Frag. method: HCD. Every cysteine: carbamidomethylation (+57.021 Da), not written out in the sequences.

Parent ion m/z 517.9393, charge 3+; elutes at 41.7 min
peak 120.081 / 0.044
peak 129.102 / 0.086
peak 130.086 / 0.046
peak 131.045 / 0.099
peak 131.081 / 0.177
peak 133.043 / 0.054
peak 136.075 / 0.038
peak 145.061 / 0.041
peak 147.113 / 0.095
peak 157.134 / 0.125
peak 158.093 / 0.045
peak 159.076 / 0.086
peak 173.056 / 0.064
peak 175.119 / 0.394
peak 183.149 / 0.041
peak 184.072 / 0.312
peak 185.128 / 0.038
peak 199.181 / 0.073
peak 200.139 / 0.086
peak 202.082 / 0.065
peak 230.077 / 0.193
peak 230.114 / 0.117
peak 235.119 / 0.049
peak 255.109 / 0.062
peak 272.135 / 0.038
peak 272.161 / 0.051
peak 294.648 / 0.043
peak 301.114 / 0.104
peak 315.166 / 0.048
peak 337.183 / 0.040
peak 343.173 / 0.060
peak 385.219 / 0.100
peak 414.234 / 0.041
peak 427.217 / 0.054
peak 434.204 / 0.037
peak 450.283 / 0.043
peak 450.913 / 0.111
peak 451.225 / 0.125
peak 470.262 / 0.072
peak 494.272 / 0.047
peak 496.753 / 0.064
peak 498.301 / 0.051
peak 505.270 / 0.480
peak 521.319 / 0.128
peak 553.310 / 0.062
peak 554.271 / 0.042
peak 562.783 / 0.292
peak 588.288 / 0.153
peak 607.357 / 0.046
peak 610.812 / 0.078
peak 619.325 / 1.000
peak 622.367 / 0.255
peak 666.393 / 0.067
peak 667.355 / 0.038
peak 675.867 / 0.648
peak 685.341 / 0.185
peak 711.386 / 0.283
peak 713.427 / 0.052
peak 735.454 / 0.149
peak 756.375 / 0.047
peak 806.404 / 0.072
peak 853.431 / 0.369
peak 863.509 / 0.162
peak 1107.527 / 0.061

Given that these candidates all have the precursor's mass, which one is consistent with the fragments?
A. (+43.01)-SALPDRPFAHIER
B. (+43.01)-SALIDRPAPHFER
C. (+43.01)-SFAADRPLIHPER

B, namely (+43.01)-SALIDRPAPHFER.

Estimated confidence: 0.99
Fragment assignments:
mz,ion
175.119,y1
451.225,y3
588.288,y4
294.648,y4++
685.341,y5
343.173,y5++
756.375,y6
853.431,y7
427.217,y7++
505.270,y8++
562.783,y9++
619.325,y10++
675.867,y11++
450.913,y11+++
711.386,y12++
131.045,b1
202.082,b2
315.166,b3
158.093,y1-NH3
434.204,y3-NH3
496.753,y8-NH3++
1107.527,y9-NH3
554.271,y9-NH3++
610.812,y10-NH3++
667.355,y11-NH3++
184.072,b2-H2O
157.134,AL-CO internal
185.128,AL internal
235.119,PH internal
272.135,DR internal
385.219,IDR internal
498.301,LIDR internal
120.081,imm(F)